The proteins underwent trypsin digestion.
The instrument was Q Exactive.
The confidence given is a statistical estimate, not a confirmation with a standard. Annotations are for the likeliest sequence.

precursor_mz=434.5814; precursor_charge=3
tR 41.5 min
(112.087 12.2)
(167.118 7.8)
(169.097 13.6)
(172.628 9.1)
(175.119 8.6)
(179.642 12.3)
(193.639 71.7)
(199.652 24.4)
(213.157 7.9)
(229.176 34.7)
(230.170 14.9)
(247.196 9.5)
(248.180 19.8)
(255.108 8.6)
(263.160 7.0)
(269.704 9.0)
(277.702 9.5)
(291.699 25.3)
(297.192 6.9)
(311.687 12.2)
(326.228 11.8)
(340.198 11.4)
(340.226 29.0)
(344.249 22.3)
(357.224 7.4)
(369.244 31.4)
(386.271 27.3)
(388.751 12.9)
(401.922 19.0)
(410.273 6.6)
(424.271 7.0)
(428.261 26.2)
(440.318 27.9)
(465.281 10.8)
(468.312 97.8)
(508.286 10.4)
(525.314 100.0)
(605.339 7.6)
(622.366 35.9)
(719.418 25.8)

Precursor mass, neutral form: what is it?
1300.722 Da, calculated as (m/z − 1.00728) × 3.

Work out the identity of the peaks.
112.087	imm R-NH3
169.097	int. PA
175.119	y1
193.639	b1^2
230.170	intact tag
255.108	y4-NH3^2
263.160	y5-H3PO4^2
291.699	b3^2
311.687	y6-H3PO4^2
340.226	b4^2
357.224	y3-H3PO4
386.271	b1
388.751	b5^2
401.922	precursor-H3PO4^3
424.271	b6^2
428.261	y4-H3PO4
468.312	b2-NH3
525.314	y5-H3PO4
622.366	y6-H3PO4
719.418	y7-H3PO4

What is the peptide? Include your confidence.
[+229.1629]-RVPPPALS[+79.9663]R
Certainty: 99%

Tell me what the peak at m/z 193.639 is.
The annotation at m/z 193.639 is b1^2, which stands for the first residue (R), charge 2+.

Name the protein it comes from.
Eukaryotic translation initiation factor 3 subunit A (EIF3A, Q14152), residues 1329 to 1337.